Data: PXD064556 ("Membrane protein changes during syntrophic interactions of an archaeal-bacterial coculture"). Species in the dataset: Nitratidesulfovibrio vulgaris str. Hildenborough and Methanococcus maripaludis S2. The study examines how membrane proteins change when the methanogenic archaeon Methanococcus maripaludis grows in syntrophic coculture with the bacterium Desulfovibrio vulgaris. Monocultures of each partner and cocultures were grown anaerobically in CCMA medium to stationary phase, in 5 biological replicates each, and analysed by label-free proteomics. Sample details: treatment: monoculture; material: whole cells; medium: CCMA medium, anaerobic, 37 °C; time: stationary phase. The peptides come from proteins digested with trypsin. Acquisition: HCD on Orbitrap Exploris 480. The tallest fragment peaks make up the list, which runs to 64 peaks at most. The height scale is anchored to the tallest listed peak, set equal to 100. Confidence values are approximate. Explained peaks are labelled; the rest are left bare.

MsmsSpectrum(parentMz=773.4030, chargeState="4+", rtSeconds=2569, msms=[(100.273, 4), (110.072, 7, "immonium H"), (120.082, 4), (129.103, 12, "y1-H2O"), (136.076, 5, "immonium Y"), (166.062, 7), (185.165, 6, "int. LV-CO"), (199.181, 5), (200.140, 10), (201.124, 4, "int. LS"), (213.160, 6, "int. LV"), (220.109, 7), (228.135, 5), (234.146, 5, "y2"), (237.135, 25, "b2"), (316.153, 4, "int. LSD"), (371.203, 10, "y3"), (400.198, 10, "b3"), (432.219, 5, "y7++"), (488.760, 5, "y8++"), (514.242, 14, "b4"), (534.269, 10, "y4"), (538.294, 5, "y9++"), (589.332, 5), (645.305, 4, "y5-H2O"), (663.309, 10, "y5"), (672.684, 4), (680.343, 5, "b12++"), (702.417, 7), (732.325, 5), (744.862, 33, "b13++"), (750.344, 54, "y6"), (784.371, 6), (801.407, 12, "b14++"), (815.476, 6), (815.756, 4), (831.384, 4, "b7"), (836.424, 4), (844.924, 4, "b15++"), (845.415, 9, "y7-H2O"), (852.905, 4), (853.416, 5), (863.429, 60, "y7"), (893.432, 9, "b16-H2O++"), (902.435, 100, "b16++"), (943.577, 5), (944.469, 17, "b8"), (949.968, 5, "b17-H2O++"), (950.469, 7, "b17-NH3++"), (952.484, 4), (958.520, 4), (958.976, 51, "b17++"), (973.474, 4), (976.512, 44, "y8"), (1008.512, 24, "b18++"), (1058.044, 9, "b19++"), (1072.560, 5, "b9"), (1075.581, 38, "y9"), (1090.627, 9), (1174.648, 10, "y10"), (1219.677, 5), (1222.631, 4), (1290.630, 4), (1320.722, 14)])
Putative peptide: VHYNPYGLKTDAELSDLVVLISEYHSK [99%]
Mods: none; Molecular formula: C141H216N34O44; Calculated monoisotopic mass: 3089.5710 Da; Mass error: +3.9 ppm; Explained intensity: 82%; Bond coverage: 20 of 26; From protein: tRNA (guanine(26)-N(2))-dimethyltransferase (trm1, P0CW65); Residues: 345-371; Species: Methanococcus maripaludis; Observed mass: 3089.583 Da; Residues the ladder does not order: V1-H2, P5-G7, T10-A12, S26-K27